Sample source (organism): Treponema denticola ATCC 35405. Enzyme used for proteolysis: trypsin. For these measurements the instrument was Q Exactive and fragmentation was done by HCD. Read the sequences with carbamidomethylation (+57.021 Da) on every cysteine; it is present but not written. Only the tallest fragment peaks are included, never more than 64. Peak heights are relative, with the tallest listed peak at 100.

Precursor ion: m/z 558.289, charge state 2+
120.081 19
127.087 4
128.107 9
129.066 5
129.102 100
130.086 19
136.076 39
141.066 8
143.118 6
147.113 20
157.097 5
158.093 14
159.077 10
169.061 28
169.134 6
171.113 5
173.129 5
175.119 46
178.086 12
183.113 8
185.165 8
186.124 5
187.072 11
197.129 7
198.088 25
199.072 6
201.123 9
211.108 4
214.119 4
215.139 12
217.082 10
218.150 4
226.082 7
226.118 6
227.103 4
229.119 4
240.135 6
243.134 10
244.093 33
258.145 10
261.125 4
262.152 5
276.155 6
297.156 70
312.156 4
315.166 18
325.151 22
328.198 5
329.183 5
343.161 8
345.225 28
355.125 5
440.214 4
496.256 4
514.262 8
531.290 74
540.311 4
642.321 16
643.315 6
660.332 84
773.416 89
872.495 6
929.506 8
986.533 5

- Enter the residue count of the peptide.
  A total of 11 residues.

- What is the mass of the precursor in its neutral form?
  Neutral mass: 1114.563 Da; formula: (m/z − 1.00728) × 2.

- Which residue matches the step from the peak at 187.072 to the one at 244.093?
  Delta = 57.021; match: glycine (G) (residue mass 57.021).

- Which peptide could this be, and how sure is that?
  EGGVIEGEGIR
Confidence: 0.99
Other possibilities: none in contention

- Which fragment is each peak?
  int(GV-CO) (129.102) | int(GI-CO) (143.118) | int(GV) (157.097) | y1-NH3 (158.093) | a2 (159.077) | b2-H2O (169.061) | int(GI) (171.113) | y1 (175.119) | b2 (187.072) | int(GGV) (214.119) | int(IE-CO) (215.139) | b3-H2O (226.082) | int(IE) (243.134) | b3 (244.093) | a4 (315.166) | b4-H2O (325.151) | y3-NH3 (328.198) | b4 (343.161) | y3 (345.225) | y5-NH3 (514.262) | y5 (531.290) | y6 (660.332) | y7 (773.416) | y9 (929.506) | y10 (986.533)

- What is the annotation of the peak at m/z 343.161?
  The annotation at m/z 343.161 is b4, which stands for the first 4 residues (EGGV), charge 1+.

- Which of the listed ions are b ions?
  b2, b3 and b4.

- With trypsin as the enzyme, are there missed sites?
  None.